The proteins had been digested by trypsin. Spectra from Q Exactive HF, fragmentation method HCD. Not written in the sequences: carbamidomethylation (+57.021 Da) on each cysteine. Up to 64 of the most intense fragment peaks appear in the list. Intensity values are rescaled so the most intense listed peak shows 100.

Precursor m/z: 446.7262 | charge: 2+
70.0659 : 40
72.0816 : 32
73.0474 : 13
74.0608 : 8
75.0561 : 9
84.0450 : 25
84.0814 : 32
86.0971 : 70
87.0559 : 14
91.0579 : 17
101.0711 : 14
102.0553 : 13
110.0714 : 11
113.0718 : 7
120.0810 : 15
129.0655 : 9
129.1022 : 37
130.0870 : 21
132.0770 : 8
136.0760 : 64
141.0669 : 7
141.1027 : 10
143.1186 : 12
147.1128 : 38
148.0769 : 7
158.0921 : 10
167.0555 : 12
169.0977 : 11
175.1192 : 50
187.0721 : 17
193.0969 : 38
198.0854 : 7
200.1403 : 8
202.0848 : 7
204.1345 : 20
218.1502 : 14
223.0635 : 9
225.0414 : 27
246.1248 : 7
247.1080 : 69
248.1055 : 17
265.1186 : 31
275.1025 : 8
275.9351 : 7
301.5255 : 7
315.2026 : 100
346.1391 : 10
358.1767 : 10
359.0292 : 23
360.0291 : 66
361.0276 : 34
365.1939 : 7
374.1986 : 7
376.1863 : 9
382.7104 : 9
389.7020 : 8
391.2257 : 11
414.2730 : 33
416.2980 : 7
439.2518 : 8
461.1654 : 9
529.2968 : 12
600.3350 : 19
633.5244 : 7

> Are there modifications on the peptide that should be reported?
None.

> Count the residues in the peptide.
Number of residues: 8.

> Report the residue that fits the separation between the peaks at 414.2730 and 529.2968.
A difference of 115.0238 is observed; it matches aspartate (D), residue mass 115.0269.

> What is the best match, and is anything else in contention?
EYADVPAK [99%]

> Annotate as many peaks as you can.
70.0659 -> Imm-P | 72.0816 -> Imm-V | 84.0450 -> Imm-E-H2O | 84.0814 -> Imm-K-NH3 | 102.0553 -> a1 | 129.1022 -> y1-H2O | 130.0870 -> y1-NH3 | 136.0760 -> Imm-Y | 147.1128 -> y1 | 200.1403 -> y2-H2O | 218.1502 -> y2 | 265.1186 -> a2 | 275.1025 -> b2-H2O | 315.2026 -> y3 | 346.1391 -> b3-H2O | 414.2730 -> y4 | 461.1654 -> b4-H2O | 529.2968 -> y5 | 600.3350 -> y6

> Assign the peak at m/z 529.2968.
m/z 529.2968, ion y5, the last 5 residues (DVPAK), charge 1+.